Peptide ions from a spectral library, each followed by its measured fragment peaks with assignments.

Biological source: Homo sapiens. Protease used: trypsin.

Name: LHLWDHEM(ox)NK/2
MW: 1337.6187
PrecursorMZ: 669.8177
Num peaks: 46
120.0813 7
129.1027 13 y1-H2O
130.0867 5 y1-NH3
136.0762 10
147.1129 9 y1
149.5159 4
155.0810 4
166.0615 15
168.8167 3
175.1194 12
176.1199 3
185.1642 8
199.0387 4
213.1606 7
214.1203 3
221.1549 5
222.4981 3
223.1565 12 a2
234.1249 10
244.0931 4
244.1283 3 y2-NH3
251.1501 41 b2
261.1572 5 y2
281.0114 4
283.1777 4
296.1873 12
314.1985 4
320.1132 100
364.2348 10 b3
369.5989 4
382.2102 5
407.1385 5
408.1340 20
537.2366 5 y4
552.2569 7 internal HLWD
599.3169 8
652.3448 56
674.2914 6 y5
789.3170 6 y6
885.4016 5
911.3987 7 y7-CH4SO
975.4082 7 y7
1024.4854 18 y8-CH4SO
1027.8663 4
1088.4869 20 y8
1225.5533 11 y9
Confidence: 0.99